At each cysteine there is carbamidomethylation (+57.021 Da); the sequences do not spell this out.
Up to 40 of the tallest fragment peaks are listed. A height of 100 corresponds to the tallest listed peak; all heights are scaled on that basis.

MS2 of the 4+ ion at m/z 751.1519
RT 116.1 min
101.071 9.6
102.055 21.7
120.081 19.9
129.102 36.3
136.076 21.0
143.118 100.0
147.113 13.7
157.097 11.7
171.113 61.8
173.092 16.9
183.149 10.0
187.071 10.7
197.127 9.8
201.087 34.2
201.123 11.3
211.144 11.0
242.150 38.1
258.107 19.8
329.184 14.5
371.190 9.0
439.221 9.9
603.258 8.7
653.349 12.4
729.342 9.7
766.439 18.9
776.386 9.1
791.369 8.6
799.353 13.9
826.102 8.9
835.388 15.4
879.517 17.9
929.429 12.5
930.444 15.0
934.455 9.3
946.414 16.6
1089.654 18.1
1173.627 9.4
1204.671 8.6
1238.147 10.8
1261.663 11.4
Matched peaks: [(147.11, "y1"), (439.22, "y3"), (653.35, "y5"), (766.44, "y6"), (879.52, "y7"), (1089.65, "y9"), (1204.67, "y10"), (1173.63, "y20^2"), (1238.15, "y21^2"), (171.11, "b2"), (242.15, "b3"), (371.19, "b4"), (129.10, "y1-18"), (143.12, "a2"), (157.10, "GV internal"), (173.09, "AE-28 internal"), (183.15, "PL-28 internal"), (187.07, "EG internal"), (201.09, "AE internal"), (211.14, "PL internal"), (258.11, "AEG internal"), (102.06, "Imm-E"), (120.08, "Imm-F"), (136.08, "Imm-Y")]
Hits: {"GIAEGVENSNFLLHTSKDPLILTLYEK": "highly likely"}
Chemical formula: C136H217N33O43; Theoretical neutral mass: 3000.5808 Da; Error: -0.8 ppm; Share of listed intensity explained: 75%; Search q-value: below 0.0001; Order not fixed by the main ion series: G1-I2, G5-V6, N8-K17, P19-L20, T23-L24, Y25-E26

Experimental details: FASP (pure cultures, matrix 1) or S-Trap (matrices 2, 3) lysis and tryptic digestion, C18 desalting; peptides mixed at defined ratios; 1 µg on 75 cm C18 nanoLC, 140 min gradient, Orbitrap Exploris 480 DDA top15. The digest was prepared with trypsin. MS2 spectra: HCD, acquired on Orbitrap Exploris 480.